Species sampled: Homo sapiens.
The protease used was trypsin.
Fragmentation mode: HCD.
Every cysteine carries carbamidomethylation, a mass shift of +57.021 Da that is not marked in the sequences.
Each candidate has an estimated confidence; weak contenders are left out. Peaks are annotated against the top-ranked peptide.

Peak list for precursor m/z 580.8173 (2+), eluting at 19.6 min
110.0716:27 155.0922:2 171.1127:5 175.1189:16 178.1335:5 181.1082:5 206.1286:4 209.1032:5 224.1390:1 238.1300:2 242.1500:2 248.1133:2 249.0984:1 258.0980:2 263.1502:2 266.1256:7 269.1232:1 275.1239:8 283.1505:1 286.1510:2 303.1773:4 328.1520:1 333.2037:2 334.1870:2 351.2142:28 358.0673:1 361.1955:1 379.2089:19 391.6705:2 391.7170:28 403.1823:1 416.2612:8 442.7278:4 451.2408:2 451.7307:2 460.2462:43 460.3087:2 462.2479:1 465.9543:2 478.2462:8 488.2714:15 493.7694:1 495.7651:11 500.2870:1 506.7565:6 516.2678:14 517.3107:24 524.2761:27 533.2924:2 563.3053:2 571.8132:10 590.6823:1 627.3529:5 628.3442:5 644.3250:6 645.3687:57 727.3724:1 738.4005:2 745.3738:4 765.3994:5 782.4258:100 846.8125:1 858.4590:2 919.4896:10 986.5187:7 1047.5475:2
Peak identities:
y_1 175.1189
y_2 303.1773
y_3 416.2612
y_4 517.3107
y_5 645.3687
y_6 782.4258
y_6 2+ 391.7170
y_7 919.4896
y_7 2+ 460.2462
y_8 2+ 495.7651
y_9 1047.5475
y_9 2+ 524.2761
b_2 171.1127
b_3 242.1500
b_4 379.2089
b_5 516.2678
b_6 644.3250
b_7 745.3738
b_8 858.4590
b_9 986.5187
y_2-NH3 286.1510
y_4-NH3 500.2870
y_5-H2O 627.3529
y_5-NH3 628.3442
y_6-NH3 765.3994
y_7-H2O 2+ 451.2408
y_7-NH3 2+ 451.7307
b_3-H2O 224.1390
b_4-H2O 361.1955
a_4 351.2142
a_5 488.2714
precursor-H2O 2+ 571.8132
int(AH-CO) 181.1082
int(AH) 209.1032
int(HQ-CO) 238.1300
int(HQ) 266.1256
int(HH) 275.1239
int(HHQ) 403.1823
H immonium 110.0716
Peptide call: LGAHHQTLQR
Reliability: secure, 99%
Also possible: none close
PTMs: none; Formula: C49H81N19O14; Calculated monoisotopic mass: 1159.6210 Da; Backbone bonds with an ion: 9 of 9; From protein: Carbonic anhydrase 5A, mitochondrial (CA5A, P35218); Position in protein: 186-195; Protein's organism: Homo sapiens; Neutral mass: 1159.620 Da